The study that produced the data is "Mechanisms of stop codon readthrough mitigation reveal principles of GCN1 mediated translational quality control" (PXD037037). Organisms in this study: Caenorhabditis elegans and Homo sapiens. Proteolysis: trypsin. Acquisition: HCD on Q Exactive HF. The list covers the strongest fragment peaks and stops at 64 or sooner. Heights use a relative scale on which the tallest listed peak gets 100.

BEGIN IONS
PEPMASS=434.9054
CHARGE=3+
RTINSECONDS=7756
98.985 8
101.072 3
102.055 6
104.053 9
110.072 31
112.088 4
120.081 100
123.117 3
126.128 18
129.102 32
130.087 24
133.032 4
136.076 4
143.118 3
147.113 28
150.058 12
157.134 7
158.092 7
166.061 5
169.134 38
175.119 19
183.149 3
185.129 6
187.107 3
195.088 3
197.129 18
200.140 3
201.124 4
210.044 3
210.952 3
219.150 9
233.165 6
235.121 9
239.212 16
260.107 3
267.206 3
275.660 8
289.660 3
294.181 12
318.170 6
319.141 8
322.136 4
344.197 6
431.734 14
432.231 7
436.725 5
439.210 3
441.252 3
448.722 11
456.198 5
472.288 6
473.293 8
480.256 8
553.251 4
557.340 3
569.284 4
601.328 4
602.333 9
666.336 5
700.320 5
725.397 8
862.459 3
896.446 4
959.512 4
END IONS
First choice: PVFPHGFNIFK
Confidence: 99%
Could also be: none in contention
Modified residues: none
Calculated mass: 1301.6921 Da
Matched intensity: 62%
Cleavages seen: 8 of 10
Protein: Alanine--glyoxylate aminotransferase 2, mitochondrial (CELE_T09B4.8, O02158)
Measured neutral mass: 1301.694 Da
Order not shown by the fragments: P1-V2, F7-N8
Annotated peaks:
110.072  imm(H)
120.081  imm(F)
129.102  y1-H2O+
130.087  y1-NH3+
147.113  y1+
169.134  a2+
195.088  int(HG)
197.129  b2+
235.121  int(PH)
289.660  b5++
294.181  y2+
318.170  b6++
319.141  int(GFN)
344.197  b3+
431.734  y7++
439.210  int(FPHG)
441.252  b4+
448.722  b8++
456.198  int(HGFN)
480.256  y8++
553.251  int(PHGFN)
666.336  int(PHGFNI)
725.397  y6+
862.459  y7+
896.446  b8+
959.512  y8+